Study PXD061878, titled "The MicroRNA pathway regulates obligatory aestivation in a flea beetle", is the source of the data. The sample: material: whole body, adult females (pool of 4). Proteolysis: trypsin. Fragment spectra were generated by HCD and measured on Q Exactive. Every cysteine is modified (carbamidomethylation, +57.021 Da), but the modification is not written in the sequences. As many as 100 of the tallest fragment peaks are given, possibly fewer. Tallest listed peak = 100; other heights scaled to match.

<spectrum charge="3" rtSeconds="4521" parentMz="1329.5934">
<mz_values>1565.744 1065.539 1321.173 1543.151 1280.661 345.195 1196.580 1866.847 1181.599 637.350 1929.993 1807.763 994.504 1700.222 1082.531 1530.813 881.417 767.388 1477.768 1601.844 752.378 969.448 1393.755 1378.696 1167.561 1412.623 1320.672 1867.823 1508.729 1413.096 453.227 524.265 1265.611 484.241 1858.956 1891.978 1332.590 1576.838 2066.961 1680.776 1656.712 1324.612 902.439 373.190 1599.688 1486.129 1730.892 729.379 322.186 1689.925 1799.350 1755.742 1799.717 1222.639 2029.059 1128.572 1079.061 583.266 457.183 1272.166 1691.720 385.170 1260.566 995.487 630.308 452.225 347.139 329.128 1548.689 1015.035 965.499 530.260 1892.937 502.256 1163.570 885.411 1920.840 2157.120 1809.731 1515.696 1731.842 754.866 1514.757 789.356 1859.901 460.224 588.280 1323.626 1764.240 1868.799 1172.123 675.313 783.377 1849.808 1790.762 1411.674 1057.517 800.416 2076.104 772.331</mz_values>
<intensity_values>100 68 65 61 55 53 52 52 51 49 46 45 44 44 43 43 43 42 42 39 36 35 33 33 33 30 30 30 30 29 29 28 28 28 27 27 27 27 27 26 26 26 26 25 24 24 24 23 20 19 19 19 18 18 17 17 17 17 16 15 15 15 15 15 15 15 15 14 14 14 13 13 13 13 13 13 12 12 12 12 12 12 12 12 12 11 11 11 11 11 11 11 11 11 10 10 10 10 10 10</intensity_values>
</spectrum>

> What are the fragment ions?
y14 at 1565.74, y9 at 1065.54, y28(2+) at 1543.15, a4 at 345.20, y10 at 1196.58, y17 at 1866.85, y5 at 637.35, y8 at 994.50, y31(2+) at 1700.22, y7 at 881.42, y6 at 752.38, y26(2+) at 1412.62, y13 at 1508.73, y3 at 453.23, y4 at 524.27, y25(2+) at 1332.59, y19 at 2066.96, y15 at 1680.78, y30(2+) at 1656.71, b9 at 902.44, b4 at 373.19, y29(2+) at 1599.69, y27(2+) at 1486.13, y2 at 322.19, y32-NH3(2+) at 1755.74, y31-NH3(2+) at 1691.72, y23(2+) at 1260.57, int(SQM) at 347.14, int(SQM-H2O) at 329.13, b9-NH3 at 885.41, b18 at 1920.84, y13(2+) at 754.87, b8 at 789.36, b5 at 460.22, b6 at 588.28, b7 at 675.31, y14(2+) at 783.38, y17-NH3 at 1849.81, y12 at 1411.67, b8-NH3 at 772.33

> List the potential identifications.
MGAISQSNINFCGSHCGVSIGEDGPSQMALEDLAMFR [confident, 99%]

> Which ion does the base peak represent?
The signal at m/z 1565.744 corresponds to y14, namely the last 14 residues (GPSQMALEDLAMFR), charge 1+.

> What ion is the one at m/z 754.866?
What appears at m/z 754.866 is y13(2+), namely the last 13 residues (PSQMALEDLAMFR), charge 2+.

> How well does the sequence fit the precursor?
Error +1.5 ppm vs. calculated m/z 1329.5915.